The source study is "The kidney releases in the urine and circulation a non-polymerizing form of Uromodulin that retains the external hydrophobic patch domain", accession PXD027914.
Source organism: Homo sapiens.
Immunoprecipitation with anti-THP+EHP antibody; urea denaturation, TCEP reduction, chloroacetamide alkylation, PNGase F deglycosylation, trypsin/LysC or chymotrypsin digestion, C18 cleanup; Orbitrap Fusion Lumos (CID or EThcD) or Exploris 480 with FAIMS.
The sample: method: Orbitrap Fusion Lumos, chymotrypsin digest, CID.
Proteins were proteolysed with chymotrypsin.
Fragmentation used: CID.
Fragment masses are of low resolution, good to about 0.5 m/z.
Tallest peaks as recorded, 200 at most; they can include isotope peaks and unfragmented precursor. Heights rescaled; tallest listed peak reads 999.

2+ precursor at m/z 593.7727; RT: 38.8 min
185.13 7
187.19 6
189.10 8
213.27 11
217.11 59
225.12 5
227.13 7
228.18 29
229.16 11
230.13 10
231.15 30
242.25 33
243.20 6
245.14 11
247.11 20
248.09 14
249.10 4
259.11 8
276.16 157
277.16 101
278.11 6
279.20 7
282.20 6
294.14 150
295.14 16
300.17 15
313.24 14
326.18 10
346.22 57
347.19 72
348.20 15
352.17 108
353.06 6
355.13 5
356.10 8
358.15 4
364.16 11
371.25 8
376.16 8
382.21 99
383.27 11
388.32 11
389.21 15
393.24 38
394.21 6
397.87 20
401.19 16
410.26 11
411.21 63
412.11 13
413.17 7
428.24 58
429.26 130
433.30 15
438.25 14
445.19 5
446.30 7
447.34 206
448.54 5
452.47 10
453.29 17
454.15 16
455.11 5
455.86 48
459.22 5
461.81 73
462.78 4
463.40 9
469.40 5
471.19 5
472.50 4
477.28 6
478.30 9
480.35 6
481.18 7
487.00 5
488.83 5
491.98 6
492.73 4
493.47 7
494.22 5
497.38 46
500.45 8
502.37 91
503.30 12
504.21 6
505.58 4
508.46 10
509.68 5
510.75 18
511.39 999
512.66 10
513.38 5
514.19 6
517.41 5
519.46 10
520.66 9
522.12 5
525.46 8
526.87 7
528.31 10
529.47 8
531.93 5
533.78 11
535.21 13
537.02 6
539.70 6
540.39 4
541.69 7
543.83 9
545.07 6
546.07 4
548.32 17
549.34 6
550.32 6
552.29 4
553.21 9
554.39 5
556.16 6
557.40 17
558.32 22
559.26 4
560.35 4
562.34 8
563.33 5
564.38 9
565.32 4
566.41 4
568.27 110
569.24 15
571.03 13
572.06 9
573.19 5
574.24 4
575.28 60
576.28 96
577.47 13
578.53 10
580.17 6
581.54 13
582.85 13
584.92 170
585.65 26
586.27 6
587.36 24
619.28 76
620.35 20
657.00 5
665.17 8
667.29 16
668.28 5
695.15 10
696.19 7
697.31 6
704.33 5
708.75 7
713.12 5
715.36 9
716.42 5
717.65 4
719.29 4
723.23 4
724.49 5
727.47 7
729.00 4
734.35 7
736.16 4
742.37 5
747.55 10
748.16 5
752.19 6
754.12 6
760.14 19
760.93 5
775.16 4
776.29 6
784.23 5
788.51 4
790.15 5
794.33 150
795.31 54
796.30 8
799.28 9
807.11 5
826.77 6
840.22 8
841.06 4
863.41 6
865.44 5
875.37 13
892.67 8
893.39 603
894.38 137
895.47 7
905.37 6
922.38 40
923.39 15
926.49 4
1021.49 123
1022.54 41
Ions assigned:
ion	m/z
y_2-H2O	276.16
y_2	294.14
y_3	393.24
y_3 M+1	394.21
b_8²⁺	447.34
b_9-H2O²⁺	502.37
b_9²⁺	511.39
b_5	568.27
b_5 M+1	569.24
p-H2O²⁺	584.92
y_5	619.28
y_5 M+1	620.35
b_7	794.33
b_7 M+1	795.31
b_8	893.39
b_8 M+1	894.38
b_9	1021.49
b_9 M+1	1022.54
Peptide call: VSHEDPEVQF
Reliability: 99%
Competing matches: none
Modifications: none; Formula: C52H75N13O19; Theoretical neutral mass: 1185.5302 Da; Observed mass: 1185.531 Da; Order not shown by the fragments: V1-D5, P6-E7